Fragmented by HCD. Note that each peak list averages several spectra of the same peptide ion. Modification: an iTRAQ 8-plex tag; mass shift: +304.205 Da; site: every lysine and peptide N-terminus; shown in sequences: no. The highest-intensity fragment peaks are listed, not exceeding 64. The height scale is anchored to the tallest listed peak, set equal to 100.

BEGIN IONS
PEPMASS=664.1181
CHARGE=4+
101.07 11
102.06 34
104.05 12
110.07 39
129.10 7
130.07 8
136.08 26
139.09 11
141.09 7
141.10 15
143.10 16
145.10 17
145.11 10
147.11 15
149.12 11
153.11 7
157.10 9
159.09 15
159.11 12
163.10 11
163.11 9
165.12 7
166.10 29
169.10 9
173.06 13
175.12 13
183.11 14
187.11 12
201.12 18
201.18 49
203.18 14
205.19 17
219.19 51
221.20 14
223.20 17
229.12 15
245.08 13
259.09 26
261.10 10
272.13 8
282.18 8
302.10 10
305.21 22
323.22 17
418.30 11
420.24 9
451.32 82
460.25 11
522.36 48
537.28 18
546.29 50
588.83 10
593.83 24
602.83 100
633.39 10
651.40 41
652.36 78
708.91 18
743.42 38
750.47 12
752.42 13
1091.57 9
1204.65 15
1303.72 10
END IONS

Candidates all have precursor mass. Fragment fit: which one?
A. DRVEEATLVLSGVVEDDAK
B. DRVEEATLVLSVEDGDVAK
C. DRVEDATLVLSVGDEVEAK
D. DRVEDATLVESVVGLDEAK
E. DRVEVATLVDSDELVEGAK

Pick C, DRVEDATLVLSVGDEVEAK. Matched fragment ions of the b and y series: 4 for A, 3 for B, 14 for C, 11 for D and 3 for E.

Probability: 99%
Interpreted peaks: immonium E = 102.06, VG-CO internal = 129.10, VG internal = 157.10, SV-CO internal = 159.11, SV-H2O internal = 169.10, GD internal = 173.06, LS-H2O internal = 183.11, SV internal = 187.11, LS internal = 201.12, VE internal = 229.12, ED internal = 245.08, VGD internal = 272.13, GDE internal = 302.10, whole tag = 305.21, b1 = 420.24, y1 = 451.32, b5^2 = 460.25, y2 = 522.36, b7-H2O^2 = 537.28, b7^2 = 546.29, b8-H2O^2 = 593.83, b8^2 = 602.83, y3-H2O = 633.39, y3 = 651.40, b9^2 = 652.36, b10^2 = 708.91, b11-H2O^2 = 743.42, y4 = 750.47, b11^2 = 752.42, b7 = 1091.57, b8 = 1204.65, b9 = 1303.72